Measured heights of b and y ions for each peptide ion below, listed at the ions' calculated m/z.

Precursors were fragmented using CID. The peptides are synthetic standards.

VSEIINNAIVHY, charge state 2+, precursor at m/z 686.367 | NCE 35
316.150 165 b3
319.140 248 y2
418.208 238 y3
429.234 348 b4
472.253 25 y8(2+)
528.795 27 y9(2+)
531.293 729 y4
542.318 252 b5
593.317 211 y10(2+)
595.830 437 b11(2+)
602.330 226 y5
636.833 150 y11(2+)
656.361 95 b6
716.373 273 y6
770.404 65 b7
830.416 999 y7
841.441 187 b8
943.500 960 y8
954.525 114 b9
1053.594 125 b10
1056.584 288 y9
1185.626 84 y10
1190.653 11 b11
1272.658 24 y11

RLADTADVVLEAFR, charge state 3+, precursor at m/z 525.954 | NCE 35
171.118 3 b3(2+)
175.119 56 y1
197.116 3 y3(2+)
261.637 6 y4(2+)
270.192 5 b2
279.156 1 b5(2+)
314.674 24 b6(2+)
318.179 147 y5(2+)
322.187 353 y2
341.230 7 b3
367.713 175 y6(2+)
372.188 35 b7(2+)
393.224 367 y3
417.248 48 y7(2+)
421.722 426 b8(2+)
456.257 23 b4
471.256 999 b9(2+)
474.761 47 y8(2+)
510.280 16 y9(2+)
522.267 30 y4
527.798 2 b10(2+)
557.304 15 b5
560.803 4 y10(2+)
592.320 337 b11(2+)
627.838 439 b12(2+)
628.341 408 b6
635.351 734 y5
653.836 14 y12(2+)
701.372 154 b13(2+)
710.378 2 y13(2+)
734.420 264 y6
743.368 173 b7
833.488 15 y7
842.437 319 b8
941.505 212 b9
948.515 12 y8
1054.589 6 b10
1235.627 2 y11
1254.669 2 b12

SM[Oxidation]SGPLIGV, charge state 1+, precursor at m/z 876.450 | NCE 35
288.192 4 y3
322.107 1 b3
379.128 7 b4
401.276 2 y4
476.181 5 b5
498.329 87 y5
555.350 50 y6
589.265 125 b6
642.382 130 y7
702.349 999 b7
759.371 125 b8
789.417 3 y8

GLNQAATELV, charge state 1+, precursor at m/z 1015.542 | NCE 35
285.156 1 b3
360.213 1 y3
413.214 10 b4
461.261 2 y4
484.251 49 b5
532.298 8 y5
555.289 85 b6
603.335 31 y6
656.336 94 b7
731.393 24 y7
785.379 471 b8
845.436 70 y8
898.463 999 b9
958.520 1 y9

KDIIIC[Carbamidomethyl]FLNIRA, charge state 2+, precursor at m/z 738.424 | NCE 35
244.129 101 b2
246.156 48 y2
357.213 187 b3
359.240 70 y3
367.221 15 y6(2+)
372.210 9 b6(2+)
447.237 11 y7(2+)
470.297 245 b4
473.283 223 y4
502.286 27 b8(2+)
559.307 42 b9(2+)
560.321 18 y9(2+)
583.381 246 b5
586.367 215 y5
674.376 78 y11(2+)
693.900 816 b11(2+)
733.436 131 y6
743.412 8 b6
890.480 118 b7
893.466 999 y7
1003.565 150 b8
1006.550 970 y8
1117.607 49 b9
1119.634 379 y9
1230.692 84 b10
1232.718 188 y10
1347.745 255 y11

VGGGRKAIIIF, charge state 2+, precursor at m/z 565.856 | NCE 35
166.086 7 y1
214.119 3 b3
214.124 3 b5(2+)
271.140 2 b4
278.172 2 b6(2+)
279.170 112 y2
313.690 10 b7(2+)
352.739 1 y6(2+)
370.232 84 b8(2+)
392.254 14 y3
426.774 477 b9(2+)
427.241 477 b5
459.300 3 y8(2+)
483.316 999 b10(2+)
487.811 26 y9(2+)
505.338 5 y4
516.322 54 y10(2+)
555.336 27 b6
576.376 1 y5
626.373 53 b7
704.471 5 y6
739.457 260 b8
852.541 363 b9
917.593 2 y8
965.625 24 b10
974.615 3 y9
1031.636 3 y10

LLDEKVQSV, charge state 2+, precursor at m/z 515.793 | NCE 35
205.118 105 y2
227.175 297 b2
300.174 3 b5(2+)
333.177 33 y3
342.202 75 b3
345.195 10 y6(2+)
413.737 28 b7(2+)
432.245 15 y4
457.253 182 b8(2+)
459.251 49 y8(2+)
471.245 66 b4
560.340 67 y5
599.340 30 b5
689.383 95 y6
698.408 66 b6
804.410 999 y7
826.467 232 b7
913.499 53 b8
917.494 40 y8

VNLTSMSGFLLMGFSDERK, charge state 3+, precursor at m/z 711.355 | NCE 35
214.119 57 b2
274.145 3 y4(2+)
303.214 16 y2
317.661 5 y5(2+)
327.203 52 b3
391.196 11 y6(2+)
419.706 11 y7(2+)
428.250 42 b4
432.257 24 y3
485.227 21 y8(2+)
515.282 15 b5
541.769 15 y9(2+)
547.283 22 y4
598.311 68 y10(2+)
634.315 80 y5
646.323 86 b6
700.356 428 y12(2+)
733.355 19 b7
743.872 212 y13(2+)
781.384 19 y6
790.376 13 b8
809.392 257 y14(2+)
838.405 59 y7
852.908 859 y15(2+)
903.432 493 y16(2+)
959.974 999 y17(2+)
969.446 27 y8
993.477 29 b18(2+)
1082.530 13 y9
1163.613 5 b11
1195.614 9 y10
1351.675 2 b13

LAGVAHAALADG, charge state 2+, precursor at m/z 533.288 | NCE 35
185.128 72 b2
191.066 165 y2
242.150 19 b3
262.103 106 y3
341.218 59 b4
346.198 5 b8(2+)
363.182 2 y8(2+)
375.187 107 y4
402.740 90 b9(2+)
412.255 19 b5
438.259 147 b10(2+)
441.227 40 y10(2+)
446.225 34 y5
476.746 21 y11(2+)
495.772 999 b11(2+)
517.262 20 y6
549.314 24 b6
620.352 39 b7
654.321 29 y7
691.389 269 b8
725.358 156 y8
804.473 440 b9
824.426 18 y9
875.510 560 b10
881.448 206 y10
952.485 21 y11
990.537 2 b11

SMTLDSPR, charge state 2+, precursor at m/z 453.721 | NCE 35
175.119 6 y1
219.080 256 b2
272.172 40 y2
294.161 5 y5(2+)
320.127 144 b3
344.685 125 y6(2+)
359.204 135 y3
410.205 17 y7(2+)
433.212 92 b4
474.231 313 y4
548.238 87 b5
587.315 254 y5
635.271 27 b6
688.362 999 y6
732.323 7 b7
819.403 2 y7

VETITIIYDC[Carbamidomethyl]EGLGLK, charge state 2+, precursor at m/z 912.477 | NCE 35
260.197 3 y2
317.218 64 y3
330.166 20 b3
430.302 31 y4
443.250 21 b4
446.216 4 y8(2+)
487.324 61 y5
544.298 38 b5
584.289 4 y10(2+)
616.366 37 y6
657.382 121 b6
691.355 7 y12(2+)
747.897 14 y13(2+)
770.466 90 b7
776.397 169 y7
798.421 41 y14(2+)
862.942 11 y15(2+)
891.424 400 y8
933.529 24 b8
1048.556 69 b9
1054.487 951 y9
1167.571 999 y10
1208.587 19 b10
1280.656 196 y11
1337.629 40 b11
1381.703 227 y12
1394.651 20 b12
1494.787 20 y13
1507.735 71 b13
1564.756 22 b14
1595.835 15 y14
1677.840 81 b15

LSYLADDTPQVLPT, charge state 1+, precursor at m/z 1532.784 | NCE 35
548.308 3 b5
654.382 107 y6
663.335 1 b6
755.430 21 y7
778.362 17 b7
870.457 8 y8
879.409 71 b8
976.462 4 b9
985.484 26 y9
1056.521 6 y10
1104.521 29 b10
1169.605 27 y11
1203.589 382 b11
1316.673 999 b12
1332.668 11 y12
1413.726 69 b13
1419.700 6 y13